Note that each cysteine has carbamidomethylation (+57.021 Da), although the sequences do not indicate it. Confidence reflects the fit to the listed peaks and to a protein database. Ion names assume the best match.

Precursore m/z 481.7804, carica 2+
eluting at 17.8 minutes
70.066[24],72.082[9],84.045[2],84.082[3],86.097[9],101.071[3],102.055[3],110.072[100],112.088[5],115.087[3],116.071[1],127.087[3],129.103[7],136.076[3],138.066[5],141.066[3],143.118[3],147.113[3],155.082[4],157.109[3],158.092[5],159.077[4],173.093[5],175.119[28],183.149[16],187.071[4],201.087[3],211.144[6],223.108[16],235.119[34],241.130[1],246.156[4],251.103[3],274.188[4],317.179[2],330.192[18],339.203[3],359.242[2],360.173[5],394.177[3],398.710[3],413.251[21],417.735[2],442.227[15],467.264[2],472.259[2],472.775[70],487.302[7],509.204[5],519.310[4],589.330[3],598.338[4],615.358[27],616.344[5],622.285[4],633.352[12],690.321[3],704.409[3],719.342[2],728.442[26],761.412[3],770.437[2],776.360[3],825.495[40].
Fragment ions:
| m/z | ion |
|---|---|
| 175.119 | y1 |
| 246.156 | y2 |
| 359.242 | y3 |
| 487.302 | y4 |
| 615.358 | y5 |
| 728.442 | y6 |
| 825.495 | y7 |
| 413.251 | y7^2 |
| 235.119 | b2 |
| 157.109 | y1-H2O |
| 158.092 | y1-NH3 |
| 598.338 | y5-NH3 |
| 330.192 | b3-H2O |
| 770.437 | b7-H2O |
| 472.775 | prec-H2O^2 |
| 183.149 | int PL-CO |
| 211.144 | int PL |
| 339.203 | int PLQ |
| 467.264 | int PLQQ |
| 70.066 | Imm-P |
| 84.045 | Imm-Q-NH3 |
| 86.097 | Imm-L/I |
| 101.071 | Imm-Q |
| 110.072 | Imm-H |
| 112.088 | Imm-R-NH3 |
Putative peptide: HPLQQLAR (0.99)
Modifications: none
Calculated mass: 961.5457 Da
Precursor mass error: +0.5 ppm
Matched intensity: 73%
Backbone bonds with an ion: 7 of 7
Protein's organism: Frankia alni

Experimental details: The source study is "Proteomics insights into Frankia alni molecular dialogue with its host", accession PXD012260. Origin (species): Frankia alni ACN14a. Sample details: strain: ACN14a. Cleaved with trypsin. Mass spectrometer used: Q Exactive.